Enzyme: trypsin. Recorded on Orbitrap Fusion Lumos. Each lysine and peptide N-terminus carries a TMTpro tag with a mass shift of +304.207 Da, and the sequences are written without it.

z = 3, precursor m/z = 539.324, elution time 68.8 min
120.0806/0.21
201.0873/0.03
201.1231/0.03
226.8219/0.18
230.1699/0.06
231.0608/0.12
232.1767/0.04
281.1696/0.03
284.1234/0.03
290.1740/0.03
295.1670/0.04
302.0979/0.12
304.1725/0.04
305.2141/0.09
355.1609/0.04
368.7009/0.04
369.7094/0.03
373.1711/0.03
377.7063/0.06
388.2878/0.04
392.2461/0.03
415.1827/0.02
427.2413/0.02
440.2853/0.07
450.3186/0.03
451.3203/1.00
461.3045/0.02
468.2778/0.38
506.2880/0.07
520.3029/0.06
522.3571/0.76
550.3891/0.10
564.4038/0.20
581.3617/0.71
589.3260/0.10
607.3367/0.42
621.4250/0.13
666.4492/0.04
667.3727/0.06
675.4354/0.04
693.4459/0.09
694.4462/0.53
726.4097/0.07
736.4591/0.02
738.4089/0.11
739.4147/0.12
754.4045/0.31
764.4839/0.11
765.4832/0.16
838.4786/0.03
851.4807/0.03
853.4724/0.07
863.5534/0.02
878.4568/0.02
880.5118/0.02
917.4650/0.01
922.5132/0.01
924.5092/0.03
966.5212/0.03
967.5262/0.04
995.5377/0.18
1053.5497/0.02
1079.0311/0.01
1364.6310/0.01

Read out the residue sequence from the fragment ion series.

Since the precursor at m/z 539.324 has charge 3+, its neutral mass is 1614.950 Da.

From a start of water plus a proton (19.018), the y ions read from the C-terminal end:
y1 451.3203: +432.3025 = K(+304.21)
y2 522.3571: +71.0368 = A
y3 621.4250: +99.0679 = V
y4 736.4591: +115.0341 = D
y5 851.4807: +115.0216 = a mass that would fit D
y6 922.5132: +71.0325 = A
From the end of the y ladder to the whole peptide (MH+): 693.44 = residues left unassigned

b ions: N-terminus first, starting mass one proton (1.007):
b1 468.2778: +467.2705 = Y with the terminal +304.21
b2 581.3617: +113.0839 = L/I
b3 694.4462: +113.0845 = L/I
b4 765.4832: +71.0370 = A
b5 880.5118: +115.0286 = a mass that would fit D
b6 995.5377: +115.0259 = D
Between the last b ion and the whole peptide (MH+ - H2O): 602.41 = residues left unassigned

Combined: YLLA{115.0286}DVAK. These steps give only the mass of each gap. Each L may be isoleucine.

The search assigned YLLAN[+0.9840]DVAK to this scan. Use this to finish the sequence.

N[+0.9840] accounts for the 115.0286 gap (calc. 115.027).
Whole peptide: calculated 1614.948 Da, measured 1614.950.

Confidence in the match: confident
Ion assignments: y1 at 451.3203 | y2 at 522.3571 | b2 at 581.3617 | b3 at 694.4462 | b1 at 468.2778 | b6 at 995.5377 | b4 at 765.4832 | y3 at 621.4250 | int(AN[+0.9840]D) at 302.0979 | int(N[+0.9840]D) at 231.0608 | cleaved tag at 305.2141 | a1 at 440.2853 | a3 at 666.4492 | y5 at 851.4807 | y4 at 736.4591 | b5 at 880.5118 | int(LAN[+0.9840]D) at 415.1827 | y6 at 922.5132